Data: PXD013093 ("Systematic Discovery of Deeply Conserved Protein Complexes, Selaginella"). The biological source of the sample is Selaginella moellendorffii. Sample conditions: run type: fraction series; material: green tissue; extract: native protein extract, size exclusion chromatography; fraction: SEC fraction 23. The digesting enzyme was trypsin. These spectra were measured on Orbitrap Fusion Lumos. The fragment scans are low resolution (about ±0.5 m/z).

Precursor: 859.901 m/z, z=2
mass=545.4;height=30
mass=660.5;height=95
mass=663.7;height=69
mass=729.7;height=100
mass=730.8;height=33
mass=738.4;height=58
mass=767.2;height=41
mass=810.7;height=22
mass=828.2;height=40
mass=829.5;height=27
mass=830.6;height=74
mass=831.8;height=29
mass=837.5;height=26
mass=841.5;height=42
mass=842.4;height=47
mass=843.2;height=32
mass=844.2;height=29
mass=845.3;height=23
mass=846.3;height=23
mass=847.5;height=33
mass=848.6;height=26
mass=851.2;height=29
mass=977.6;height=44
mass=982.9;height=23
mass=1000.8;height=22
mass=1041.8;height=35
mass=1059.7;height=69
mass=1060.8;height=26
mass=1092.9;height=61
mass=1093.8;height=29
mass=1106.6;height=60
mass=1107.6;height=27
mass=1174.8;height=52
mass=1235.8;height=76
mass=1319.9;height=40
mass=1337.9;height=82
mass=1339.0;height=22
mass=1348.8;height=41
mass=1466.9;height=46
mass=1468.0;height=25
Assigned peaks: 545.4 [y_4] | 660.5 [y_5 +D] | 830.6 [y_7 +GL] | 977.6 [y_8 +M[Oxidation]] | 1106.6 [y_9 +E] | 1235.8 [y_10 +E] | 1348.8 [y_11 +L] | 767.2 [y_13^2+ +IA] | 810.7 [y_14^2+ +S] | 1059.7 [b_10] | 1174.8 [b_11 +D] | 1337.9 [b_12 +Y] | 1466.9 [b_13 +E] | 1319.9 [b_12-18] | 851.2 [p-18^2+] | 831.8 [y_7 isotope] | 1060.8 [b_10 isotope] | 1107.6 [y_9 isotope] | 1339.0 [b_12 isotope] | 1468.0 [b_13 isotope]
Proposed peptide: VSIALEEM[Oxidation]GLDYEPH
Confidence: 99%
Formula: C75H115N17O27S; Calculated mass: 1717.7869 Da; Explained intensity: 54%; Peptide ends: one end was not made by the enzyme; Residues whose order the peaks leave open: I3-A4, G9-L10, P14-H15